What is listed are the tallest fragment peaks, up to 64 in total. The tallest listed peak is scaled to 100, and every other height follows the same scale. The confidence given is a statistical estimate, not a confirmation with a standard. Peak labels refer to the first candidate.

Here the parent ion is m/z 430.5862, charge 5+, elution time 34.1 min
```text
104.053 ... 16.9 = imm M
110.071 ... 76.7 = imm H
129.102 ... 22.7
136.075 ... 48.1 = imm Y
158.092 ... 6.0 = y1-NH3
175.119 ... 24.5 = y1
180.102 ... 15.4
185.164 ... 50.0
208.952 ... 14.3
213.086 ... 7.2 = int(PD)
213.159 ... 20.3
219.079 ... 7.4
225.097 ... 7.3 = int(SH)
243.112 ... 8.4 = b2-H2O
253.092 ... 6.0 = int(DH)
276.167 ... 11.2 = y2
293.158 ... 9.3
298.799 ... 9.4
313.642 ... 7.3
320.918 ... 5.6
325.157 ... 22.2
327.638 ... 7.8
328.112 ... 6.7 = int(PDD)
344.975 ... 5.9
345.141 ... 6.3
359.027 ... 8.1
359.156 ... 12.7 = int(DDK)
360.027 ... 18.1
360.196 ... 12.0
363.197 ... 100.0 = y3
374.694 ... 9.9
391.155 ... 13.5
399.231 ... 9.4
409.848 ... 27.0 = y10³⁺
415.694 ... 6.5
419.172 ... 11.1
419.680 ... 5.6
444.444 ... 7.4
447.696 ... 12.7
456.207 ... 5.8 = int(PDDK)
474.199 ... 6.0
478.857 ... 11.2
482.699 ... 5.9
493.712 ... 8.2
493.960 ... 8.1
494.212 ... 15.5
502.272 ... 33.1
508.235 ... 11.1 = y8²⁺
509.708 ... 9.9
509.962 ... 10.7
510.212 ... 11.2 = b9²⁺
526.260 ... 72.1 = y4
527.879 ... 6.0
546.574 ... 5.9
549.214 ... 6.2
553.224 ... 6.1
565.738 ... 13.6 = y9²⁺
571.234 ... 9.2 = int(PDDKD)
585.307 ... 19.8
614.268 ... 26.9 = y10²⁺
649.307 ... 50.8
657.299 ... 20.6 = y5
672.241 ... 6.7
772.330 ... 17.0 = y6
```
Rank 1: LM[Oxidation]DHGQSHPDDKDMYSTR 99%
Theoretical neutral mass: 2147.9001 Da
Precursor error: -2.5 ppm
Share of listed intensity explained: 51%
Bond coverage: 9 of 17
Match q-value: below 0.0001
Protein: MICOS complex subunit Mic27 (Apool, Q78IK4)
Observed mass: 2147.895 Da
Residues the ladder does not order: L1-H8, D11-K12

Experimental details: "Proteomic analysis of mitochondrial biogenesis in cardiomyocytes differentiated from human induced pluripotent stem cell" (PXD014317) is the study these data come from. Species listed for the study: Homo sapiens and Mus musculus. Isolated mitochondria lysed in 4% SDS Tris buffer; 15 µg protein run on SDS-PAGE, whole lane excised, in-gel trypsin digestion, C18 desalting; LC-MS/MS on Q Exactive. Sample details: material: heart; time: adult (90 days); extract: mitochondria-enriched protein extract. For digestion, trypsin was used. MS instrument: Q Exactive.